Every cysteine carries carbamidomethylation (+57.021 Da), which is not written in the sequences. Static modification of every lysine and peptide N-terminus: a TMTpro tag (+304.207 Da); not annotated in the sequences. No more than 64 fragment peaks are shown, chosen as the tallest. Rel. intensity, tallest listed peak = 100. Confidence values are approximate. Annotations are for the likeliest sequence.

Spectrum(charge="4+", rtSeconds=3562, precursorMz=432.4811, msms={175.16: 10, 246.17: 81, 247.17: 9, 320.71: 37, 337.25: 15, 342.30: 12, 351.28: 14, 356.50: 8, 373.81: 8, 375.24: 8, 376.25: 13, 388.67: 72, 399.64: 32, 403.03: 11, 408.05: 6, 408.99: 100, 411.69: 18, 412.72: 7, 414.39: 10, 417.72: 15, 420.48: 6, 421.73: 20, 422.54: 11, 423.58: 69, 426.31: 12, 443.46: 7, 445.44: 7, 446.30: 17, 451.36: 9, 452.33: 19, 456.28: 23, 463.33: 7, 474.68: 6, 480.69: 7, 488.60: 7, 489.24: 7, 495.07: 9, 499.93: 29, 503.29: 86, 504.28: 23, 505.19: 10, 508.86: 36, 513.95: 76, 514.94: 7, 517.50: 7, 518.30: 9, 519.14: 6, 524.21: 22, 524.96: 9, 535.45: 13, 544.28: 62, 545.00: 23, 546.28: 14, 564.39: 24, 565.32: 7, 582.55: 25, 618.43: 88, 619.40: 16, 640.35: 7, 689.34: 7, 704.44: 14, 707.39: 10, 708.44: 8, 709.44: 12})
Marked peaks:
175.16 → y1 +R
375.24 → y3 +SL
446.30 → y4 +A
503.29 → y5 +G
640.35 → y6 +H
320.71 → y6²⁺
356.50 → y7²⁺ +A
456.28 → y9²⁺ +SL
513.95 → y10²⁺ +D
582.55 → y11²⁺ +H
388.67 → y11³⁺
376.25 → b1 +A
463.33 → b2 +S
564.39 → b3 +T
351.28 → b4²⁺ +H
452.33 → b6²⁺ +DS
508.86 → b7²⁺ +L
544.28 → b8²⁺ +A
546.28 → b3-H2O
408.99 → b5²⁺ or b9³⁺
504.28 → y5+i
565.32 → b3+i
Assignment: ASTHDSLAHGASLR [99%]
Mods: only the fixed ones | Share of listed intensity explained: 50% | Backbone bonds with an ion: 12 of 13 | Taxon: Homo sapiens | Measured neutral mass: 1725.895 Da | Stretches of unproven order: S12-L13

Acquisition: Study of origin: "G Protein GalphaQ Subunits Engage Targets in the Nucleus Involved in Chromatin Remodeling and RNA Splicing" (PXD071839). Species sampled: Homo sapiens. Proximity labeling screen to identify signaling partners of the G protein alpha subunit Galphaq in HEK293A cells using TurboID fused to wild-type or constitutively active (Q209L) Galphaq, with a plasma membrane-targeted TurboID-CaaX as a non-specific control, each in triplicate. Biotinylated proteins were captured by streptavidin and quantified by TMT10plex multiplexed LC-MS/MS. Conditions of this sample: strain: HEK293A; material: cells; extract: streptavidin pulldown of biotinylated proteins; multiplexed conditions: Galphaq(Q209L)-TurboID, Galphaq(wild type)-TurboID, TurboID-CaaX control. Digestion of the proteins employed trypsin. Acquisition details: instrument Orbitrap Fusion, fragmentation CID. Fragments were measured at unit resolution, so match them within 0.5 m/z.